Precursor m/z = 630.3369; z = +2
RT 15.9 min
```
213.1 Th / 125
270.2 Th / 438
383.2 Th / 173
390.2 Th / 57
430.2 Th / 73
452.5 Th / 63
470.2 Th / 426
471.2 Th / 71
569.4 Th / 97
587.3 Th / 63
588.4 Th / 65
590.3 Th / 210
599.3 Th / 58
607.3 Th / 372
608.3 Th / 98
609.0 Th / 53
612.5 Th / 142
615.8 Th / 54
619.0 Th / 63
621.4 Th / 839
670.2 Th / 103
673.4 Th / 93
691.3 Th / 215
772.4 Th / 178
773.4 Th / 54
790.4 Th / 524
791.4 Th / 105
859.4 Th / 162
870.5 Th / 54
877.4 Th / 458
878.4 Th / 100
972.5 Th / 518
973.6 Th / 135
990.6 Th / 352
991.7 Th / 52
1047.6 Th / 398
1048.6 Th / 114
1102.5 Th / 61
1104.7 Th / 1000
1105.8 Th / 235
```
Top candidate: [+229.1629]-C[+57.0215]TVTVSIGGH
Confidence: 0.99
Cleavages seen: 8 of 9
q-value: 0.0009
Protein: Filamin-A (FLNA, P21333)
Position in protein: 1645-1654
Taxon: Homo sapiens
Observed mass: 1258.659 Da
Cleavage: one end was not made by the enzyme
Order not fixed by the main ion series: T2-V3
Peak identities: y_2 = 213.1, y_3 = 270.2, y_4 = 383.2, b_1 = 390.2, y_5 = 470.2, y_5 isotope = 471.2, y_6 = 569.4, b_3 = 590.3, precursor-18(2+) = 621.4, y_7 = 670.2, b_4-18 = 673.4, b_4 = 691.3, b_5-18 = 772.4, b_5 = 790.4, b_5 isotope = 791.4, b_6-18 = 859.4, y_9 = 870.5, b_6 = 877.4, b_6 isotope = 878.4, b_7-18 = 972.5, b_7-18 isotope = 973.6, b_7 = 990.6, b_7 isotope = 991.7, b_8 = 1047.6, b_8 isotope = 1048.6, b_9 = 1104.7, b_9 isotope = 1105.8

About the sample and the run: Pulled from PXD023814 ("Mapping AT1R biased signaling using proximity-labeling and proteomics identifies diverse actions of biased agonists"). The origin of the sample is Homo sapiens. Sample conditions: material: cells (streptavidin-enriched proximity-labeled proteins); genotype: doxycycline-inducible AT1R-APEX overexpression; extract: biotin-streptavidin enrichment; method: TMT multiplexed labeling, Orbitrap. Proteins were cut into peptides with trypsin. Fragmentation was done with CID. Fragment tolerance: 0.5 m/z.